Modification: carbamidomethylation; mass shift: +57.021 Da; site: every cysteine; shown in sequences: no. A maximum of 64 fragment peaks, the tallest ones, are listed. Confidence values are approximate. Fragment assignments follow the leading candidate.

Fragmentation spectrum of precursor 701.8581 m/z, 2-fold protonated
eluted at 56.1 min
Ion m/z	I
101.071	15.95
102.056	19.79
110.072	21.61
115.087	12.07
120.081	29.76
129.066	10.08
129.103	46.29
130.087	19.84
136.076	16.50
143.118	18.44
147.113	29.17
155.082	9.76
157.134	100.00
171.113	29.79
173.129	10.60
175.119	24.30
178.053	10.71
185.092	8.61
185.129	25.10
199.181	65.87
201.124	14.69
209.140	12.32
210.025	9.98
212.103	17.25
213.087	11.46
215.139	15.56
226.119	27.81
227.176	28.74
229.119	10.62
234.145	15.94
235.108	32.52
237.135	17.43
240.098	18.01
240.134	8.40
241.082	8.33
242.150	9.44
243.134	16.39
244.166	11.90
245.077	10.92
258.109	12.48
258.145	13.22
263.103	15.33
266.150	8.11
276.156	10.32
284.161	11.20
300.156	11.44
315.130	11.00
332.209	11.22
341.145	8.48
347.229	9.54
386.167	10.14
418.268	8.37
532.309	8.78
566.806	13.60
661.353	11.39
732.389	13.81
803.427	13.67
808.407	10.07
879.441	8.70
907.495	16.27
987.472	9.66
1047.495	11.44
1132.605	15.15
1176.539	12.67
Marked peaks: 147.113 is y(1); 234.145 is y(2); 347.229 is y(3); 418.268 is y(4); 532.309 is y(5); 661.353 is y(6); 732.389 is y(7); 803.427 is y(8); 1047.495 is y(10); 1176.539 is y(11); 227.176 is b(2); 129.103 is y(1)-H2O; 130.087 is y(1)-NH3; 199.181 is a(2); 315.130 is AEN internal; 386.167 is AAEN internal; 102.056 is immonium E
Top candidate: ILEDEAAENAISK (high, 99%)
Modified residues: none
Formula: C59H99N15O24
Monoisotopic mass: 1401.6987 Da
Bonds covered: 10 of 12
Neutral mass: 1401.702 Da

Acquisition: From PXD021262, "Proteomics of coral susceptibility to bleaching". The sample: organism: Montipora capitata; material: coral tissue and skeletal matrix. Protein digestion was performed with trypsin. The mass spectrometer used was Q Exactive, with HCD as the fragmentation method.